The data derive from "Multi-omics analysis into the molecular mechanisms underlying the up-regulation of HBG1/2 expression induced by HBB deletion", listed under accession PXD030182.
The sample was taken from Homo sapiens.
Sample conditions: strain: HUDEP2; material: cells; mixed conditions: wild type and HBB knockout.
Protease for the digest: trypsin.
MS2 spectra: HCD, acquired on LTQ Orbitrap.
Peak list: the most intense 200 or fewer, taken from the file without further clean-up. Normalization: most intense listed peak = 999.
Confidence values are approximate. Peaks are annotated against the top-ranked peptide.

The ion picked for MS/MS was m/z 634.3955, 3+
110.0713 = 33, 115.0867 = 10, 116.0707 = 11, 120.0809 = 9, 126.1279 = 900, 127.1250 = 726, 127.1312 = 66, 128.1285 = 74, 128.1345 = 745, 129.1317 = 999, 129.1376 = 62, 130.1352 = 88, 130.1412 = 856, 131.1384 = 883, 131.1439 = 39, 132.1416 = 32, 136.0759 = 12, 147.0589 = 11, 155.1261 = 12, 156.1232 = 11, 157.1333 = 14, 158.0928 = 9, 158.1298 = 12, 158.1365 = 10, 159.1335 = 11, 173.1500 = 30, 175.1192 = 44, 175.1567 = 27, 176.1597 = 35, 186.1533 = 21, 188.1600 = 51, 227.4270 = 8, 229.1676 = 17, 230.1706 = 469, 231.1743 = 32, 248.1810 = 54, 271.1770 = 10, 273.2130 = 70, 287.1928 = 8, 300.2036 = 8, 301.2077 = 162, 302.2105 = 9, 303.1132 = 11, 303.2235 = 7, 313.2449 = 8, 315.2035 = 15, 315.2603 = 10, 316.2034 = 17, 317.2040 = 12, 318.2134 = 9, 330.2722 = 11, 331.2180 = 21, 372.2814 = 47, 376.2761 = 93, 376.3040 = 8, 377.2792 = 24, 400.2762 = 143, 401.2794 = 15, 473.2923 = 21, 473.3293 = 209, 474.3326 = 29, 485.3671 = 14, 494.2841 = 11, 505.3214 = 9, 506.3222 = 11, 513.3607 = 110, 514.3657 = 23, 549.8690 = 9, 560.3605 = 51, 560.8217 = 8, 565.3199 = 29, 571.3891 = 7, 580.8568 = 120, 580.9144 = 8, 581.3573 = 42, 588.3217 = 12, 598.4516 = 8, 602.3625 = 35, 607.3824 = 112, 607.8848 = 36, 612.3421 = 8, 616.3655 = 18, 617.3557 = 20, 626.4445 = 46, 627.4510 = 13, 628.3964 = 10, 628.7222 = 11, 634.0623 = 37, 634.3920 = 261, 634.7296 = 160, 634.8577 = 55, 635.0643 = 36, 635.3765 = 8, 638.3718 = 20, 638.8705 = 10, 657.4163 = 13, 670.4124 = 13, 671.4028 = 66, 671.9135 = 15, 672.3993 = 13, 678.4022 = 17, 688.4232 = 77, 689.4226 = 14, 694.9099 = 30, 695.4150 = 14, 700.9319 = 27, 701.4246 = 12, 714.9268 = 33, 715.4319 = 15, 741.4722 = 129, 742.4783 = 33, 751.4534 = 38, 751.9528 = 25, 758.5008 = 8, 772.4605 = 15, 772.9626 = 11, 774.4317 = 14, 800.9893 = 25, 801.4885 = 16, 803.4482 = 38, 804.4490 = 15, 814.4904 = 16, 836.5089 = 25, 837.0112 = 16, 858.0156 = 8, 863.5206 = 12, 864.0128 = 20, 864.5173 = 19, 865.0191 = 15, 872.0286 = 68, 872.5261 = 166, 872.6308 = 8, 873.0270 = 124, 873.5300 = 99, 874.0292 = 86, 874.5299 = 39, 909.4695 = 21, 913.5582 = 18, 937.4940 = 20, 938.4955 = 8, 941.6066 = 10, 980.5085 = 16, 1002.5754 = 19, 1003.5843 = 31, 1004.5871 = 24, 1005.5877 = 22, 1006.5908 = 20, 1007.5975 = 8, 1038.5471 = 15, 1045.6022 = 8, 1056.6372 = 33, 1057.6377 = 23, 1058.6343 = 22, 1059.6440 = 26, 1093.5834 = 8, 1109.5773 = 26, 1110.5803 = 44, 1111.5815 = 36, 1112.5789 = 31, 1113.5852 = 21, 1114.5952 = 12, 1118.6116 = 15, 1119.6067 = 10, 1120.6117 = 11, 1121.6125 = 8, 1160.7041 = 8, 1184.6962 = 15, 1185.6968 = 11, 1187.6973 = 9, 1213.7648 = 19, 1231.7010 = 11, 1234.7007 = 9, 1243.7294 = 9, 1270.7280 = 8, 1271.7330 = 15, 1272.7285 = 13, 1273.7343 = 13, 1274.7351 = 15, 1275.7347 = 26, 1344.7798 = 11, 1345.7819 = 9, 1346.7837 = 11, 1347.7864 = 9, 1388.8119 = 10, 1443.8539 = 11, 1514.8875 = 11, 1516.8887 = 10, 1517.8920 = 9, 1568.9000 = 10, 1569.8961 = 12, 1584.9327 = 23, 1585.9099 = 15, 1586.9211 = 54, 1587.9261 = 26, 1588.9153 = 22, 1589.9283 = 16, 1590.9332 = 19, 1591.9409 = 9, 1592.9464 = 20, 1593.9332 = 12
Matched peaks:
  376.2761 y1
  473.3293 y2
  560.3605 y3
  688.4232 y4
  803.4482 y5
  1160.7041 y6
  580.8568 y6(2+)
  1275.7347 y7
  638.3718 y7(2+)
  1388.8119 y8
  694.9099 y8(2+)
  751.4534 y9(2+)
  800.9893 y10(2+)
  301.2077 b1
  400.2762 b2
  513.3607 b3
  626.4445 b4
  741.4722 b5
  549.8690 b6(2+)
  1213.7648 b7
  607.3824 b7(2+)
  714.9268 b9(2+)
  670.4124 y4-H2O
  273.2130 a1
  372.2814 a2
  485.3671 a3
  598.4516 a4
  628.3964 p-H2O(3+)
  628.7222 p-NH3(3+)
  634.3920 p(3+)
  473.2923 DK[TMT6plex] internal
  588.3217 DK[TMT6plex]D internal
  230.1706 intact tag
  126.1279 reporter ion
  127.1250 reporter ion
  127.1312 reporter ion
  128.1285 reporter ion
  128.1345 reporter ion
  129.1317 reporter ion
  129.1376 reporter ion
  130.1352 reporter ion
  130.1412 reporter ion
  131.1384 reporter ion
  131.1439 reporter ion
  132.1416 reporter ion iso1
  231.1743 intact tag iso1
  302.2105 b1 iso1
  377.2792 y1 iso1
  401.2794 b2 iso1
  474.3326 y2 iso1
  514.3657 b3 iso1
  581.3573 y6(2+) iso1
  607.8848 b7(2+) iso1
  627.4510 b4 iso1
  634.7296 p(3+) iso1
  635.0643 p(3+) iso2
  638.8705 y7(2+) iso1
  689.4226 y4 iso1
  695.4150 y8(2+) iso1
  715.4319 b9(2+) iso1
  742.4783 b5 iso1
  751.9528 y9(2+) iso1
  801.4885 y10(2+) iso1
  804.4490 y5 iso1
Proposed sequence: [TMT6plex]-AVLIDK[TMT6plex]DQSPK[TMT6plex]
Match confidence: 99%
Close rivals: -
Monoisotopic mass: 1900.1602 Da; Precursor mass error: +2.3 ppm; Precursor neutral mass: 1900.165 Da